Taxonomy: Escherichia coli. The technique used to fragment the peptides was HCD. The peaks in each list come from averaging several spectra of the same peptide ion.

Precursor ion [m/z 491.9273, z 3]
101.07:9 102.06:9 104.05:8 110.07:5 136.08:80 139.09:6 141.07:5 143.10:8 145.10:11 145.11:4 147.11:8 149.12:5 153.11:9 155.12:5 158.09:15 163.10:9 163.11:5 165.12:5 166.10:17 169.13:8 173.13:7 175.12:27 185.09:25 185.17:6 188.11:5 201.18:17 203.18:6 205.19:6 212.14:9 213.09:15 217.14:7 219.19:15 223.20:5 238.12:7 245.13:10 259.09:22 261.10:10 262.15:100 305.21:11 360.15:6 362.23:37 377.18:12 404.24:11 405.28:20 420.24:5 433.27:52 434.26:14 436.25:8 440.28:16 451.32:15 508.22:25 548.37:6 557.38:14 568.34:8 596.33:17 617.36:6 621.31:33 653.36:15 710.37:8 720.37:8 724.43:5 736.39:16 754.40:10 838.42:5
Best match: (itraq8)-GAYGTVIMDSR [near certain, 99%]
Monoisotopic mass: 1472.7600 Da
Bonds covered: 10 of 10
Source protein: Glutamine--fructose-6-phosphate aminotransferase [isomerizing] (glmS, P17169)
Position in protein: 155-165
Fragment annotation:
imm(M)	104.05
imm(Y)	136.08
y1-NH3	158.09
y1	175.12
y2-NH3	245.13
y2	262.15
whole tag	305.21
y3-NH3	360.15
b1	362.23
y3	377.18
a2	405.28
b2	433.27
y4	508.22
a3	568.34
b3	596.33
y5	621.31
b4	653.36
y6	720.37
b5-H2O	736.39
b5	754.40